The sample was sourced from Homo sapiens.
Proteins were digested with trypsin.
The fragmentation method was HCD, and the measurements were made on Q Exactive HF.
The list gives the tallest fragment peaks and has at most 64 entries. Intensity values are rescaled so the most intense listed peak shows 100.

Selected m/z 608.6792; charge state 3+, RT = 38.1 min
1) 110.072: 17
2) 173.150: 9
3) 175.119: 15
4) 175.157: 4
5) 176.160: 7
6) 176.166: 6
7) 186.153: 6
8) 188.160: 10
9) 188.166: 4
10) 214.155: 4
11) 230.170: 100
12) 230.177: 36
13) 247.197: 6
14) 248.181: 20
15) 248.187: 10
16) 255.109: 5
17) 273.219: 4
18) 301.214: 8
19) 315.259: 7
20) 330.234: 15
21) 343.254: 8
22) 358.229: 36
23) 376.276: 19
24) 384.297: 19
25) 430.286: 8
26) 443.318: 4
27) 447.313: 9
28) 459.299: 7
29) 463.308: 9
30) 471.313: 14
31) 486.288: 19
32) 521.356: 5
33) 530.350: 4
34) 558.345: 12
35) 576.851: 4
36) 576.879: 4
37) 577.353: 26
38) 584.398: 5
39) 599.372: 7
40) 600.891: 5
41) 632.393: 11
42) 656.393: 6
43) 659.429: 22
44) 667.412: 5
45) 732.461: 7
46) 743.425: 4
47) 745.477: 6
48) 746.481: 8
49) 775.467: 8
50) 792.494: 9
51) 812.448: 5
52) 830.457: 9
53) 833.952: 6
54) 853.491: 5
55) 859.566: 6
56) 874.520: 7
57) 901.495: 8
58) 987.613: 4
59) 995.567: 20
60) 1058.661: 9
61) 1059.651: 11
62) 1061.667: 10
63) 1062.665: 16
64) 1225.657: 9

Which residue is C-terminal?
R = arginine.

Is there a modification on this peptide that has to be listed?
Yes, list a TMT 6/10/11-plex tag on the N-terminus and a TMT 6/10/11-plex tag on K11.

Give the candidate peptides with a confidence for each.
[+229.1629]-QQIGSSAMPYK[+229.1629]R
Assignment confidence: very strong

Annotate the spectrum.
175.119 is y1 +R, 792.494 is y4 +PYK[+229.1629], 1225.657 is y9, 358.229 is b1 +[+229.1629]-Q, 486.288 is b2 +Q, 599.372 is b3 +I, 656.393 is b4 +G, 743.425 is b5 +S, 830.457 is b6 +S, 901.495 is b7 +A, 775.467 is y4-NH3, 812.448 is b6-H2O, 330.234 is a1, 230.170 is whole tag

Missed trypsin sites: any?
1 altogether: after K11.